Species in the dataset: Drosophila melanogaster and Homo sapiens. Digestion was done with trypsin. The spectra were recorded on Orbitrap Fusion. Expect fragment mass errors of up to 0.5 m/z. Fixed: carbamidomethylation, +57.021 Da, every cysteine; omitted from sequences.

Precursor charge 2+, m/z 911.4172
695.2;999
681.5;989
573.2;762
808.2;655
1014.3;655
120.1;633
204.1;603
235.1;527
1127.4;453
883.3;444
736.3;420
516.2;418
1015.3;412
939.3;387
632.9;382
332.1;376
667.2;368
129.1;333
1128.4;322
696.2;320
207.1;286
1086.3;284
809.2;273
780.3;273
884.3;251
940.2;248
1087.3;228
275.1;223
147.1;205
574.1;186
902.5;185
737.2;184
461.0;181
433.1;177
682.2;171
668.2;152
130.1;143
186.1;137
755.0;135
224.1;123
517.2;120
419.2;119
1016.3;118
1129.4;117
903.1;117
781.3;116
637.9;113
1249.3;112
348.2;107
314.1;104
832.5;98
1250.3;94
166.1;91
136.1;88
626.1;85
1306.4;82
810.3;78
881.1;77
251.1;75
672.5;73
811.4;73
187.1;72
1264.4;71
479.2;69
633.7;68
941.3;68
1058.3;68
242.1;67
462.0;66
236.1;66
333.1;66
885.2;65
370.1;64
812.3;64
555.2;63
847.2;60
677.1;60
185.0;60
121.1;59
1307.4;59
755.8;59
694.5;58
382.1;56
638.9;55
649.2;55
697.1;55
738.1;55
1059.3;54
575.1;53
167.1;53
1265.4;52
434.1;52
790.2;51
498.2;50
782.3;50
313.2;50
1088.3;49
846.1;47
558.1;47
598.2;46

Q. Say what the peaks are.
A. b6 = 695.2, y13(2+) = 681.5, y7 = 573.2, b7 = 808.2, y10 = 1014.3, Imm-F = 120.1, y2 = 204.1, y11 = 1127.4, y9 = 883.3, y8 = 736.3, y6 = 516.2, y10 13C = 1015.3, b8 = 939.3, y12(2+) = 632.9, y4 = 332.1, a6 = 667.2, y11 13C = 1128.4, b6 13C = 696.2, b9 = 1086.3, b7 13C = 809.2, a7 = 780.3, y9 13C = 884.3, b8 13C = 940.2, b9 13C = 1087.3, y3 = 275.1, y1 = 147.1, y7 13C = 574.1, precursor-18(2+) = 902.5, y8 13C = 737.2, b4 = 461.0, a4 or y9-18(2+) = 433.1, y2-18 = 186.1, y14(2+) = 755.0, y6 13C = 517.2, y5 = 419.2, b10 = 1249.3, y4-18 or b3 = 314.1, b10 13C = 1250.3, Imm-Y = 136.1, b11 = 1306.4, y12 = 1264.4, a9 = 1058.3, b4 13C = 462.0, b6-18 = 677.1, b11 13C = 1307.4, y12 13C = 1265.4, b7-18 = 790.2, y6-18 = 498.2, b5 = 558.1

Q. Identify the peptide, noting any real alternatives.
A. (pyro)-QSDFPHLMFYGPSGAGK
How sure: 99%
Other contenders: -

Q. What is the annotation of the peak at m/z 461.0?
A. The annotation at m/z 461.0 is b4, which stands for the first 4 residues (QSDF), charge 1+.

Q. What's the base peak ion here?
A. For m/z 695.2, the assignment is b6: the first 6 residues (QSDFPH), charge 1+.

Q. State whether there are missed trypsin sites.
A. No missed sites.

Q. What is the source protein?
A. Replication factor C subunit 3 (RfC38, Q7KLW6, Drosophila melanogaster), residues 71 to 87.